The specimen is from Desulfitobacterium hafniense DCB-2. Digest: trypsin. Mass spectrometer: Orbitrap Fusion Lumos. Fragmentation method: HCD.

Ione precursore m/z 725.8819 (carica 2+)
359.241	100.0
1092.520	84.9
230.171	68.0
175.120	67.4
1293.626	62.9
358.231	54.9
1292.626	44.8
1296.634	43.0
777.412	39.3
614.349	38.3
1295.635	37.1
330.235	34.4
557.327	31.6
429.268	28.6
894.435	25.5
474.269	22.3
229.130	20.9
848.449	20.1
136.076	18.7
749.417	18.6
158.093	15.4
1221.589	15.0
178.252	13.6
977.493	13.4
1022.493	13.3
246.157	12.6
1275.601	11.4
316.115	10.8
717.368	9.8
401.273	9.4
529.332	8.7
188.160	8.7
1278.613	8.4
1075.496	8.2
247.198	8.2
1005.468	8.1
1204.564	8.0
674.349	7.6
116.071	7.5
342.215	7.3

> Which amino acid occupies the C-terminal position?
The residue is arginine (R).

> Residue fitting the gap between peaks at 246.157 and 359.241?
It works out to 113.084, which fits leucine or isoleucine (L/I) (residue mass 113.084).

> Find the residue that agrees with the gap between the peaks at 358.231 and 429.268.
The gap comes to 71.037. The residue that fits is alanine (A), residue mass 71.037.

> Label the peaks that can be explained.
[(359.241, "y3"), (1092.520, "b8"), (230.171, "cleaved tag"), (175.120, "y1"), (358.231, "b1"), (777.412, "b5"), (614.349, "b4"), (330.235, "a1"), (557.327, "b3"), (429.268, "b2"), (894.435, "y8"), (474.269, "y4"), (229.130, "y2-NH3"), (848.449, "b6"), (136.076, "imm Y"), (749.417, "a5"), (158.093, "y1-NH3"), (977.493, "b7"), (1022.493, "y9"), (246.157, "y2"), (316.115, "internal AED"), (717.368, "precursor-NH3^2"), (401.273, "a2"), (529.332, "a3"), (1075.496, "b8-NH3"), (1005.468, "y9-NH3"), (674.349, "y6"), (342.215, "y3-NH3")]

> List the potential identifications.
(+229.16)-QAQGYAEDIAR - very high, 99%

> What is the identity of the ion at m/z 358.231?
At m/z 358.231 the ion is b1, which denotes the first residue (Q), charge 1+.

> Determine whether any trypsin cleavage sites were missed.
Missed sites: 0.